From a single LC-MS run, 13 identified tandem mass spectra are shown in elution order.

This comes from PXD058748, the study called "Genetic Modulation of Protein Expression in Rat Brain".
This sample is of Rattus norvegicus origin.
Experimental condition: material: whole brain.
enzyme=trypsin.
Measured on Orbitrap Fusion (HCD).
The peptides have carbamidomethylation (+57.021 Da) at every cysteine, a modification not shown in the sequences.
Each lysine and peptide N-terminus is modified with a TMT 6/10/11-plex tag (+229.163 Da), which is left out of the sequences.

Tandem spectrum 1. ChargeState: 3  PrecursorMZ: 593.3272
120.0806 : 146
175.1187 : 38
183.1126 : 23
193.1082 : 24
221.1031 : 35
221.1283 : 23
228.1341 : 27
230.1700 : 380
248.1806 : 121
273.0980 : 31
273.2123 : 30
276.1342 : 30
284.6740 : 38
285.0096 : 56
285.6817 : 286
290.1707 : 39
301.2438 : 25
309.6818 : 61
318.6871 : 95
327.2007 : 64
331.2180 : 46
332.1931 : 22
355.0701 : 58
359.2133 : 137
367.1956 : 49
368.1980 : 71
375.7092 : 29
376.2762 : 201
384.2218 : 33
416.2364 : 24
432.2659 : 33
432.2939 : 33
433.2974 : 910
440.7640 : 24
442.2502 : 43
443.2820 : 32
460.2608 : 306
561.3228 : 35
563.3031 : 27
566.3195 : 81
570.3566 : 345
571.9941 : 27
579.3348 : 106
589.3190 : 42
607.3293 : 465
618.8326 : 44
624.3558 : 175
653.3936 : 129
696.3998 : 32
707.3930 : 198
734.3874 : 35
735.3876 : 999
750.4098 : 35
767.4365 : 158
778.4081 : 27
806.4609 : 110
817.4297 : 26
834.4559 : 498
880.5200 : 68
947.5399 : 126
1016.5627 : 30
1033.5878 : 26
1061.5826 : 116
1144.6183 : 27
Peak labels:
376.28	y1
433.30	y2
570.36	y3
285.68	y3^2
359.21	b1
460.26	b2
607.33	b3
735.39	b4
834.46	b5
947.54	b6
1061.58	b7
653.39	y4-CH4SO
767.44	y5-CH4SO
880.52	y6-CH4SO
442.25	b2-H2O
589.32	b3-H2O
817.43	b5-NH3
1144.62	b8-CH4SO
331.22	a1
432.27	a2
579.33	a3
707.39	a4
806.46	a5
1033.59	a7
571.99	parent-CH4SO^3
228.13	internal QV
276.13	internal FQ
327.20	internal VLN
120.08	F immonium
230.17	intact tag
Proposed sequence: ETFQVLNM[+15.9949]HGK (0.99)
Formula: C73[13C]8H130N18[15N]2O22S
Share of listed intensity explained: 80%
Bonds covered: 10 of 10
Protein's organism: Rattus norvegicus

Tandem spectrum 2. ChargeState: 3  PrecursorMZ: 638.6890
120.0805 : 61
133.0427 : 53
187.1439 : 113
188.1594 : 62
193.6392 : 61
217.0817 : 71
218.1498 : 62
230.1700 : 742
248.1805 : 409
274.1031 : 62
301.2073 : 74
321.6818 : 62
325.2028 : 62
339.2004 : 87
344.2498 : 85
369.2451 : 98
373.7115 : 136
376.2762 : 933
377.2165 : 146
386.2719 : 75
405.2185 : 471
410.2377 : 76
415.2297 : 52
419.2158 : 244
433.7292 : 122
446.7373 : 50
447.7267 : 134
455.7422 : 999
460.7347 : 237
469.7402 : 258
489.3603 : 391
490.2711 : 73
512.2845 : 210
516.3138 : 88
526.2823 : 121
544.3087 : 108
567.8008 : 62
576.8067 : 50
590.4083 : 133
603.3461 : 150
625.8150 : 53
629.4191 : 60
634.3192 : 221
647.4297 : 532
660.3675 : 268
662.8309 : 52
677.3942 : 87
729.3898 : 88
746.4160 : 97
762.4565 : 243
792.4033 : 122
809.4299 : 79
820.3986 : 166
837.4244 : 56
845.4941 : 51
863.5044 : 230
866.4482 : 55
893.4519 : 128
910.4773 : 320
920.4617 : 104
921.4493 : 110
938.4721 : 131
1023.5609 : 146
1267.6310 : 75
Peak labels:
376.28	y1
489.36	y2
590.41	y3
647.43	y4
762.46	y5
863.50	y6
386.27	b1
193.64	b1^2
677.39	b4
339.20	b4^2
837.42	b5
419.22	b5^2
938.47	b6
469.74	b6^2
526.28	b7^2
576.81	b8^2
1267.63	b9
634.32	b9^2
662.83	b10^2
629.42	y4-H2O
845.49	y6-H2O
516.31	b2-NH3
603.35	b3-NH3
660.37	b4-NH3
820.40	b5-NH3
920.46	b6-H2O
921.45	b6-NH3
460.73	b6-H2O^2
567.80	b8-H2O^2
809.43	a5
910.48	a6
217.08	internal TD
274.10	internal TDG
120.08	F immonium
133.04	C(cam) immonium
230.17	intact tag
Proposed sequence: RFSGCTLTDGTLK (0.99)
Formula: C77[13C]8H142N20[15N]2O25S
Share of listed intensity explained: 61%
Bonds covered: 10 of 12
Protein's organism: Rattus norvegicus

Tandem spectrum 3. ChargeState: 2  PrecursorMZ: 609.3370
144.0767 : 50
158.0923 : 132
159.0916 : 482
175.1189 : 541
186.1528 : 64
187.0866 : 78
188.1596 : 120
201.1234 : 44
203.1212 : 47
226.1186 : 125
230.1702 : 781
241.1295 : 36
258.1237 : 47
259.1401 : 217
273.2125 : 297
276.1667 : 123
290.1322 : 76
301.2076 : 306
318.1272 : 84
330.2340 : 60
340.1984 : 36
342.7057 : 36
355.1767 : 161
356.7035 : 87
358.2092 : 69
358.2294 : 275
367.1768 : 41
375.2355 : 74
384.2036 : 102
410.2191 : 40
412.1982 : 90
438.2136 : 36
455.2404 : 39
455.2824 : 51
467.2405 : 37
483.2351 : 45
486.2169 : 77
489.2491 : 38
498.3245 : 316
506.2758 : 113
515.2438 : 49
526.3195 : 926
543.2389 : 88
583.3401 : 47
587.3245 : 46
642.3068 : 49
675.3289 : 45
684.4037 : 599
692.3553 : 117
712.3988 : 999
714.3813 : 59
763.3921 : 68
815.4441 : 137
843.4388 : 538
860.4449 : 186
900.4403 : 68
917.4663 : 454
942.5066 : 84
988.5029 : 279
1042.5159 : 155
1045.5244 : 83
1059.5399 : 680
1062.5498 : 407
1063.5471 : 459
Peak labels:
175.12	y1
276.17	y2
375.24	y3
506.28	y4
692.36	y5
763.39	y6
860.44	y7
917.47	y8
301.21	b1
358.23	b2
455.28	b3
526.32	b4
712.40	b5
843.44	b6
942.51	b7
158.09	y1-NH3
259.14	y2-NH3
358.21	y3-NH3
489.25	y4-NH3
675.33	y5-NH3
900.44	y8-NH3
273.21	a1
330.23	a2
498.32	a4
684.40	a5
815.44	a6
201.12	internal VT
226.12	internal GPA
258.12	internal AW
290.13	internal WM-CO
318.13	internal WM
355.18	internal PAW
412.20	internal GPAW
486.22	internal PAWM
159.09	W immonium
230.17	intact tag
Proposed sequence: AGPAWMVTR (0.99)
Formula: C52[13C]4H89N14[15N]O13S
Share of listed intensity explained: 73%
Bonds covered: 8 of 8
Protein's organism: Rattus norvegicus

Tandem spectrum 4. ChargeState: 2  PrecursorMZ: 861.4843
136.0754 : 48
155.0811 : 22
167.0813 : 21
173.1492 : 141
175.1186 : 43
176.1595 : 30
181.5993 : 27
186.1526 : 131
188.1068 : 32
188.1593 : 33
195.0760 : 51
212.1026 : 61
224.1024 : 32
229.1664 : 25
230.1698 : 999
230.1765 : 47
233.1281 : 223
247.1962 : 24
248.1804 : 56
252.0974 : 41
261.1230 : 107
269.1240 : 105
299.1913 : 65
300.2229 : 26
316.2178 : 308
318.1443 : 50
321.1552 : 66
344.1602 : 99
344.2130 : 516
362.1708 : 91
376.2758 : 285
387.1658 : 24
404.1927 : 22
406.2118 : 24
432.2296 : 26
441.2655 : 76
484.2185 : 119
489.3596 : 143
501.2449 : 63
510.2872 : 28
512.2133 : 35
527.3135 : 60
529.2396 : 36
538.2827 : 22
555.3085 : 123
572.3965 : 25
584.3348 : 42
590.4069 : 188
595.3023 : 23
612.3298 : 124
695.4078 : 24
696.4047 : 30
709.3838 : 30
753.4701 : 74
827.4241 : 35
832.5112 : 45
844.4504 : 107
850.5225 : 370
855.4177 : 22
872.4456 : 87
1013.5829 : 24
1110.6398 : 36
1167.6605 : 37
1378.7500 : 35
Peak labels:
376.28	y1
489.36	y2
590.41	y3
753.47	y4
850.52	y5
1013.58	y6
1110.64	y7
1167.66	y8
584.33	y8^2
1378.75	y10
344.21	b1
441.27	b2
555.31	b3
612.33	b4
709.38	b5
872.45	b6
572.40	y3-H2O
832.51	y5-H2O
538.28	b3-NH3
595.30	b4-NH3
855.42	b6-NH3
316.22	a1
527.31	a3
844.45	a6
155.08	internal GP
212.10	internal PN
233.13	internal PY-CO
261.12	internal PY
269.12	internal PNG
318.14	internal GPY
344.16	internal PYT-H2O
362.17	internal PYT
529.24	internal PNGPY
136.08	Y immonium
230.17	intact tag
Proposed sequence: NPNGPYPYTLK (0.99)
Formula: C75[13C]8H126N16[15N]2O21
Share of listed intensity explained: 78%
Bonds covered: 10 of 10

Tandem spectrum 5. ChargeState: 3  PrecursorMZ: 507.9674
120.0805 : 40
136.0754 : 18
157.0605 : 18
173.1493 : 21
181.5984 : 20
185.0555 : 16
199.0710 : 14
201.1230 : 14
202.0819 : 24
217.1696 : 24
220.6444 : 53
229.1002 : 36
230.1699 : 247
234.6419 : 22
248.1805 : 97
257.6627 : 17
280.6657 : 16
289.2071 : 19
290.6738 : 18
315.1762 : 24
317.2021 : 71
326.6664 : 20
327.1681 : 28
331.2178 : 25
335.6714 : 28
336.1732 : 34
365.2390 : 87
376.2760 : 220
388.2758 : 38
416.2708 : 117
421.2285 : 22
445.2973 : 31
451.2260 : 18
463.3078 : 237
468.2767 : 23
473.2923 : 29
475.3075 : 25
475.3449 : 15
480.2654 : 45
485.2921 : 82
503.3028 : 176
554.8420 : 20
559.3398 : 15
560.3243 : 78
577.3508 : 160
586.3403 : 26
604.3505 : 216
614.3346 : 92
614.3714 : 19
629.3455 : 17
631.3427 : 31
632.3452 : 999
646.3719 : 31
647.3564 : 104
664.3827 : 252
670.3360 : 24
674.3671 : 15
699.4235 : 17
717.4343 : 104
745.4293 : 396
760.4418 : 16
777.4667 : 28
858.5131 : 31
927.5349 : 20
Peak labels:
376.28	y1
463.31	y2
577.35	y3
664.38	y4
777.47	y5
317.20	b1
416.27	b2
503.30	b3
632.35	b4
745.43	b5
858.51	b6
445.30	y2-H2O
559.34	y3-H2O
560.32	y3-NH3
280.67	y3-NH3^2
646.37	y4-H2O
647.36	y4-NH3
760.44	y5-NH3
485.29	b3-H2O
614.33	b4-H2O
927.53	b7-H2O
289.21	a1
388.28	a2
475.31	a3
604.35	a4
717.43	a5
201.12	internal LS
202.08	internal SN
230.17	intact tag
Proposed sequence: SVSELLSNSK (0.99)
Formula: C60[13C]8H118N14[15N]2O22
Share of listed intensity explained: 80%
Bonds covered: 9 of 9

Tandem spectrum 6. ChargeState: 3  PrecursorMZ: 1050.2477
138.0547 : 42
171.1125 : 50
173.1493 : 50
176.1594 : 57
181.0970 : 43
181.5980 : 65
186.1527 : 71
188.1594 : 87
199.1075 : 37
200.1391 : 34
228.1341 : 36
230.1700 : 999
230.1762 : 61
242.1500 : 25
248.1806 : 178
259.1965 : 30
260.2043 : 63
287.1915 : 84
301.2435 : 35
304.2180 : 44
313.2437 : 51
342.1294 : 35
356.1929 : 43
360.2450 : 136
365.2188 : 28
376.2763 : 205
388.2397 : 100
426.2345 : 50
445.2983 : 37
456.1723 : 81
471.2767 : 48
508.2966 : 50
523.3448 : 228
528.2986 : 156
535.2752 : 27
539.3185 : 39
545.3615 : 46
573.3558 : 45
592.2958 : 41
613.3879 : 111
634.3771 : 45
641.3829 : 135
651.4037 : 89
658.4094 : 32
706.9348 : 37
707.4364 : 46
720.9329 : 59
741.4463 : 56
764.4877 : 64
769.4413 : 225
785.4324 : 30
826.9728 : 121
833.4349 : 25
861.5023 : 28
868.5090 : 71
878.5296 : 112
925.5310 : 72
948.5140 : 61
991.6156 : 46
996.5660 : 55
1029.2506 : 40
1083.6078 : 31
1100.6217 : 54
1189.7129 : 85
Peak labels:
376.28	y1
523.34	y2
651.40	y3
764.49	y4
878.53	y5
991.62	y6
1189.71	y8
287.19	b1
388.24	b2
535.28	b3
592.30	b4
833.43	b6
634.38	y3-NH3
861.50	y5-NH3
471.28	b3-CH4SO
528.30	b4-CH4SO
641.38	b5-CH4SO
769.44	b6-CH4SO
868.51	b7-CH4SO
925.53	b8-CH4SO
996.57	b9-CH4SO
1083.61	b10-CH4SO
259.20	a1
360.25	a2
228.13	internal VGA
342.13	internal PDE
356.19	internal NLQ
426.23	internal NPTI
456.17	internal PDEN
539.32	internal PTINL
573.36	internal GASK
613.39	internal ASKP
230.17	intact tag
Proposed sequence: GTM[+15.9949]GLQVGASKPDENPTINLQFK (0.99)
Formula: C130[13C]12H233N32[15N]3O42S
Share of listed intensity explained: 68%
Bonds covered: 12 of 22
Protein's organism: Rattus norvegicus

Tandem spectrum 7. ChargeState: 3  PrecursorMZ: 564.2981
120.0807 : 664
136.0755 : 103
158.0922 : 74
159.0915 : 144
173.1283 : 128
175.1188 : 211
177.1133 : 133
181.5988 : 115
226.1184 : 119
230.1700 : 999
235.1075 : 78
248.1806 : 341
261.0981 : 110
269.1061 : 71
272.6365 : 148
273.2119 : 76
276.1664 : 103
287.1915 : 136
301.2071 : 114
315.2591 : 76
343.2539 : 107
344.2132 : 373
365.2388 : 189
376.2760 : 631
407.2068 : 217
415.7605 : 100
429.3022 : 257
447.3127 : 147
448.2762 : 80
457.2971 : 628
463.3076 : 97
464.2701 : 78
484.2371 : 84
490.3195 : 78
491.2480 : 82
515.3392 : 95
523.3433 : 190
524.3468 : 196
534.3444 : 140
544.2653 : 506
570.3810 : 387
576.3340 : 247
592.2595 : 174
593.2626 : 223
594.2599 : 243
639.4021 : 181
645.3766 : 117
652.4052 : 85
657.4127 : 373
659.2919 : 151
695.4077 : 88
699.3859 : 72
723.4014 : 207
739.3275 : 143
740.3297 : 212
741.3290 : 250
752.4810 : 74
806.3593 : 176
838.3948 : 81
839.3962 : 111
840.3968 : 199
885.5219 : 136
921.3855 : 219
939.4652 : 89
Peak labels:
175.12	y1
276.17	y2
407.21	y3
544.27	y4
272.64	y4^2
659.29	y5
806.36	y6
921.39	y7
344.21	b1
457.30	b2
570.38	b3
657.41	b4
885.52	b6
158.09	y1-NH3
639.40	b4-H2O
752.48	b5-H2O
429.30	a2
120.08	F immonium
230.17	intact tag
Proposed sequence: NLLSIDFDHMTR (0.99)
Formula: C71[13C]4H120N19[15N]O22S
Share of listed intensity explained: 47%
Bonds covered: 11 of 11
Protein's organism: Rattus norvegicus

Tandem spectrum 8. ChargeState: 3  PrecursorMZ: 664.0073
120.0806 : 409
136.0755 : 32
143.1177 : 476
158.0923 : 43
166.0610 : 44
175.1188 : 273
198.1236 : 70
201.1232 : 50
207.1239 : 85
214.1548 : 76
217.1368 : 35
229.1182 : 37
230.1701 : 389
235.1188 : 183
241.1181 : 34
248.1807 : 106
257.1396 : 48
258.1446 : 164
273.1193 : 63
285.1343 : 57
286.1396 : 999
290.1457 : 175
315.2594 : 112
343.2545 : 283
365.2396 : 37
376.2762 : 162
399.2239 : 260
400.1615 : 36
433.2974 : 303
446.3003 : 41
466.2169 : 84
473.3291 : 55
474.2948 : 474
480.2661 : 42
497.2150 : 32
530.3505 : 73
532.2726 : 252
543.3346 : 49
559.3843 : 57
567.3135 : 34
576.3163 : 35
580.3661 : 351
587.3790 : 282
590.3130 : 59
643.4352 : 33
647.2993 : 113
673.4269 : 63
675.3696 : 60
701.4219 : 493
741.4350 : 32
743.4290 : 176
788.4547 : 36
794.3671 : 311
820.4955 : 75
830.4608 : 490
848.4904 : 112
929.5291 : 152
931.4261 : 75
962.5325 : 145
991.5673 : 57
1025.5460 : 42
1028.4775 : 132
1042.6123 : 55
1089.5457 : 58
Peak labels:
175.12	y1
290.15	y2
532.27	y4
647.30	y5
794.37	y6
931.43	y7
466.22	y7^2
1028.48	y8
343.25	b1
474.29	b2
587.38	b3
701.42	b4
848.49	b5
962.53	b6
158.09	y1-NH3
273.12	y2-NH3
590.31	b8-NH3^2
315.26	a1
446.30	a2
559.38	a3
673.43	a4
820.50	a5
201.12	internal DL-CO
207.12	internal PH-CO
229.12	internal DL
235.12	internal PH
257.14	internal HF-CO
285.13	internal HF
400.16	internal HFD
497.22	internal PHFD
120.08	F immonium
230.17	intact tag
Proposed sequence: IMINFNPHFDLEDR (0.99)
Formula: C87[13C]4H137N22[15N]O25S
Share of listed intensity explained: 52%
Bonds covered: 12 of 13
Protein's organism: Rattus norvegicus
Probably mixed in: VM[+15.9949]AGALEGDIFIGPK/3 at m/z 664.71, with y1 376.28, y2 473.33, y3 530.35, y4 643.44, b5 675.37, b6 788.45, b9 1089.55

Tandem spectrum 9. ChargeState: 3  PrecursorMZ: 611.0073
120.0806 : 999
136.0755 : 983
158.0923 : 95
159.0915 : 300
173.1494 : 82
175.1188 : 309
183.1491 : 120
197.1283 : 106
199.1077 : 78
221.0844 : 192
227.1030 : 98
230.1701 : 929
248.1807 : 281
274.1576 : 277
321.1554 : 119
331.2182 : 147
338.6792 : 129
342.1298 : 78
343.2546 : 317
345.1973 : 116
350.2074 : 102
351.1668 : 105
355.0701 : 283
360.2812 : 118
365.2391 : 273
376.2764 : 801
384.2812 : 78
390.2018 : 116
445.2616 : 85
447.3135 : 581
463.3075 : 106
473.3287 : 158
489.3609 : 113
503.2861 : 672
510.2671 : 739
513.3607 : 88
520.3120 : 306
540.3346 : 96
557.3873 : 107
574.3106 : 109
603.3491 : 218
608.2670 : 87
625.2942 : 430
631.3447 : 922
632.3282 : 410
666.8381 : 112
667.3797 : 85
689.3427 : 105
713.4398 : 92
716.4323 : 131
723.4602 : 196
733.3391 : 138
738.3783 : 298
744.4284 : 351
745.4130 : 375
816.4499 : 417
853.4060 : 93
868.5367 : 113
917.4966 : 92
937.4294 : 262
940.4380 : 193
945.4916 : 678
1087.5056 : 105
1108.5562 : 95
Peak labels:
376.28	y1
447.31	y2
723.46	y4
390.20	b1
503.29	b2
632.33	b3
745.41	b4
816.45	b5
945.49	b6
1108.56	b7
917.50	a6
136.08	Y immonium
230.17	intact tag
Proposed sequence: CLELAEYLYAK (0.99)
Formula: C79[13C]8H137N15[15N]2O23S
Share of listed intensity explained: 38%
Bonds covered: 9 of 10
Protein's organism: Rattus norvegicus

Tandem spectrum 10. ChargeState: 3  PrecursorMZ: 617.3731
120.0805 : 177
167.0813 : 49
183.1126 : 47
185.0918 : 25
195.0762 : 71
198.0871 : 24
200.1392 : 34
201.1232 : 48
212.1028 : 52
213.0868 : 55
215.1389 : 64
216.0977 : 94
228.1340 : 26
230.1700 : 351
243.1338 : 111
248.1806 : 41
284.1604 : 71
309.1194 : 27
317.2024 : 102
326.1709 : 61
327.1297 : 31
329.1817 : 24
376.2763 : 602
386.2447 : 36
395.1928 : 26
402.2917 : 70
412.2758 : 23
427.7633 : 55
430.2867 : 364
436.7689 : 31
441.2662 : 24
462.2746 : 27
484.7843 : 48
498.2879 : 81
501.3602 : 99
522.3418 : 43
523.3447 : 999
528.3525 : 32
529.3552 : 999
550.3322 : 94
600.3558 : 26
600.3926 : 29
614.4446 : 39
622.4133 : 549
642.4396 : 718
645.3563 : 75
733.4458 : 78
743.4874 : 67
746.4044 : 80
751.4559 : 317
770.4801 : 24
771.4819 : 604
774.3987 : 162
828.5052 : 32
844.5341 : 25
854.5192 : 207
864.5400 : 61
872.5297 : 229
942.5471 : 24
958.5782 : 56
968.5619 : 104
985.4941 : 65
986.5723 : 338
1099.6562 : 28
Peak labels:
376.28	y1
523.34	y2
622.41	y3
751.46	y4
864.54	y5
317.20	b1
430.29	b2
529.36	b3
642.44	b4
771.48	b5
872.53	b6
986.57	b7
1099.66	b8
733.45	y4-H2O
412.28	b2-H2O
854.52	b6-H2O
968.56	b7-H2O
402.29	a2
501.36	a3
614.44	a4
743.49	a5
844.53	a6
958.58	a7
198.09	internal TN-H2O
200.14	internal NL-CO
215.14	internal LE-CO
216.10	internal TN
228.13	internal NL
243.13	internal LE
329.18	internal TNL
120.08	F immonium
230.17	intact tag
Proposed sequence: SLVLETNLEVFK (0.99)
Formula: C80[13C]8H146N16[15N]2O24
Share of listed intensity explained: 83%
Bonds covered: 11 of 11
Protein's organism: Rattus norvegicus

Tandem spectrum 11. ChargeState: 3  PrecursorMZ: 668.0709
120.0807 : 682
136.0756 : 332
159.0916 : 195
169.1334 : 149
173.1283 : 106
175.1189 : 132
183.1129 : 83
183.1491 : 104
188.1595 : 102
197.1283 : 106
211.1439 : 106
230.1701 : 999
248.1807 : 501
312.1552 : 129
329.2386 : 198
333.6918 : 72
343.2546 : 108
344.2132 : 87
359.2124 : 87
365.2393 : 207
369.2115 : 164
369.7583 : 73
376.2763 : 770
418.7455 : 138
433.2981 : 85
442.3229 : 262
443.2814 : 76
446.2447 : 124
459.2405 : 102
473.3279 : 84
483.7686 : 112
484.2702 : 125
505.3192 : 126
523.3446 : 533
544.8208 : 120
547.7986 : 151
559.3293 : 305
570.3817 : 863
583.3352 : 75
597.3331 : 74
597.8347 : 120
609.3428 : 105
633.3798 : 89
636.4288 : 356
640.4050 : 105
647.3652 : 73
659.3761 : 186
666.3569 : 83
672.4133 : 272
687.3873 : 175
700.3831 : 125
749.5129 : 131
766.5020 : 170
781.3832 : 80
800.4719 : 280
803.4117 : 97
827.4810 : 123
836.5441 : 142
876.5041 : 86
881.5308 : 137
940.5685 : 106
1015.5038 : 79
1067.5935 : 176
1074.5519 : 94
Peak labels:
376.28	y1
523.34	y2
636.43	y3
749.51	y4
836.54	y5
329.24	b1
442.32	b2
570.38	b3
766.50	b5
881.53	b6
1067.59	b8
312.16	internal PVD
120.08	F immonium
230.17	intact tag
Proposed sequence: VLQPVDGEVSILFK (0.99)
Formula: C88[13C]8H158N18[15N]2O25
Share of listed intensity explained: 45%
Bonds covered: 11 of 13
Protein's organism: Rattus norvegicus

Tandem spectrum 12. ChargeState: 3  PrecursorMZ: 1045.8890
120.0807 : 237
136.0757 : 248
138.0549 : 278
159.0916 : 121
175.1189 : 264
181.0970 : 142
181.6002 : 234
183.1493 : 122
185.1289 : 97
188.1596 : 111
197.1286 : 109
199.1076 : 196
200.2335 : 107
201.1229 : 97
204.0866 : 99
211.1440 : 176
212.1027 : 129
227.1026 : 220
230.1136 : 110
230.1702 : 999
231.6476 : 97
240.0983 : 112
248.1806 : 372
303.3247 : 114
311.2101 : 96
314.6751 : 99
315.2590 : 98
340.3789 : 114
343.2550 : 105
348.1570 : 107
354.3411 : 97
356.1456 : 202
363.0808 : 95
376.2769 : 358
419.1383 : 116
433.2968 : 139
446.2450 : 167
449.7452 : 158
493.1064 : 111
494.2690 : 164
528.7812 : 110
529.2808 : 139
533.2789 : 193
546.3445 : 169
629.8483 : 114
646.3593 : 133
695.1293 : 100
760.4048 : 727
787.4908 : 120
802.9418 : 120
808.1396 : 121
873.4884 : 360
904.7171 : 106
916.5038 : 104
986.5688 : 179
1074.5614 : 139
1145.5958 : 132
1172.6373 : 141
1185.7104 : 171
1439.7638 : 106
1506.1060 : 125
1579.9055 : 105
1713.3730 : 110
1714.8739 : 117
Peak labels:
376.28	y1
446.25	b2
533.28	b3
646.36	b4
760.40	b5
873.49	b6
986.57	b7
1172.64	b9
546.34	y3-CH4SO
787.49	y5-CH4SO
1185.71	y9-CH4SO
356.15	internal PEE
230.17	intact tag
Proposed sequence: TDSINILADVLPEEM[+15.9949]PTTVLQSM[+15.9949]K (0.90)
Formula: C130[13C]8H233N29[15N]2O46S2
Share of listed intensity explained: 36%
Bonds covered: 8 of 23
Protein's organism: Rattus norvegicus

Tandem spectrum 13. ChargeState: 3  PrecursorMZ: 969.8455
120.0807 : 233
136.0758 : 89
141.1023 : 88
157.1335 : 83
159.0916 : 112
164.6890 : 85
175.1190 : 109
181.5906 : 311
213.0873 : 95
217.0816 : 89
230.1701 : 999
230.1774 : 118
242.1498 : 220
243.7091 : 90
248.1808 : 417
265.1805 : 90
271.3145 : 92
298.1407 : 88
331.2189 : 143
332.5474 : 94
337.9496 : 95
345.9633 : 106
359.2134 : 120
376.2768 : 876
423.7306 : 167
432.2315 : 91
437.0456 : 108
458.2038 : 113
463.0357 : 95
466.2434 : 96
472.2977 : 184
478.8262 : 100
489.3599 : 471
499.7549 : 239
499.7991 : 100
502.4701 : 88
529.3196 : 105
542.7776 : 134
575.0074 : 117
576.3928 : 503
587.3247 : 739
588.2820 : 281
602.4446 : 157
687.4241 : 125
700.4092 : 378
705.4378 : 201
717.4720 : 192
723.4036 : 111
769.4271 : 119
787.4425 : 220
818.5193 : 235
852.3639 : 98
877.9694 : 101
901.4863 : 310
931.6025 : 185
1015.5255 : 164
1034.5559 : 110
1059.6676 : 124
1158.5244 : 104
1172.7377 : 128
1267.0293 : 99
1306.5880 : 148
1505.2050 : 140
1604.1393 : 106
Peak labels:
376.28	y1
489.36	y2
576.39	y3
705.44	y4
818.52	y5
931.60	y6
1059.67	y7
1172.74	y8
359.21	b1
472.30	b2
587.32	b3
700.41	b4
787.44	b5
901.49	b6
1015.53	b7
1306.59	b9
687.42	y4-H2O
769.43	b5-H2O
1158.52	b8-NH3
331.22	a1
217.08	internal DT
242.15	internal LQ
230.17	intact tag
Proposed sequence: ELDLSNNCMGDTGVLQLLESLK (0.99)
Formula: C118[13C]8H213N29[15N]2O42S2
Share of listed intensity explained: 56%
Bonds covered: 16 of 21
Protein's organism: Rattus norvegicus